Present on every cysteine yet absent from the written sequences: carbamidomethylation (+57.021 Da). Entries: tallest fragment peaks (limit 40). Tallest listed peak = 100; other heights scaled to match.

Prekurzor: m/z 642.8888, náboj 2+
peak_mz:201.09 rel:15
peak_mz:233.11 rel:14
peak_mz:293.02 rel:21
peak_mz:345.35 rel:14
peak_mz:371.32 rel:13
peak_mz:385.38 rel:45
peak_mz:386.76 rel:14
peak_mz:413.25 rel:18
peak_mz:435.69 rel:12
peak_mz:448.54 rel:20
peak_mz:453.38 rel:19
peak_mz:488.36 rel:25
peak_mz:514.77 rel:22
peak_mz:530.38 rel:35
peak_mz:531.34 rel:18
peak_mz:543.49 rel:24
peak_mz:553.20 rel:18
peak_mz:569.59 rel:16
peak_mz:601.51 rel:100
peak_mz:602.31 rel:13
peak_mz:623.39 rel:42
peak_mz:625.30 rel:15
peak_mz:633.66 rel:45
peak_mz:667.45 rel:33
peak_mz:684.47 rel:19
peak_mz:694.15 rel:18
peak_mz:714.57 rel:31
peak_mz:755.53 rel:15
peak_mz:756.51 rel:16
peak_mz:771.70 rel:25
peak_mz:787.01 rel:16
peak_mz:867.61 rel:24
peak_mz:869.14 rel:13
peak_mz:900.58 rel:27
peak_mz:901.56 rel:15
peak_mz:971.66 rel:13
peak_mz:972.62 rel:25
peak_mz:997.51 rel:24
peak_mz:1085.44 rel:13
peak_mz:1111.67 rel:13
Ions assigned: 530.38 [y_4+] | 601.51 [y_5+ +A] | 714.57 [y_6+ +I] | 900.58 [y_7+ +W] | 971.66 [y_8+ +A] | 201.09 [b_2+ +SL] | 385.38 [b_4+ +LA] | 684.47 [b_6+ +WI] | 755.53 [b_7+ +A] | 997.51 [b_9+ +EL] | 633.66 [prec-H2O++] | 602.31 [y_5+ M+1] | 901.56 [y_7+ M+1]
Peptide candidates:
- SLLAWIAELLR - near certain
Elemental formula: C61H101N15O15
Monoisotopic mass: 1283.7602 Da
Mass error: +2.2 ppm
Protein's organism: Trypanosoma brucei

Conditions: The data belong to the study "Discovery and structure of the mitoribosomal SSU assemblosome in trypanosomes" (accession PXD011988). Organism: Trypanosoma brucei brucei TREU927. Recorded for this sample: strain: TREU927; material: affinity-purified mitoribosomal small subunit assembly intermediate. Proteins were cut into peptides with trypsin. Run on LTQ Orbitrap Elite. MS2 resolution: low (0.5 m/z tolerance).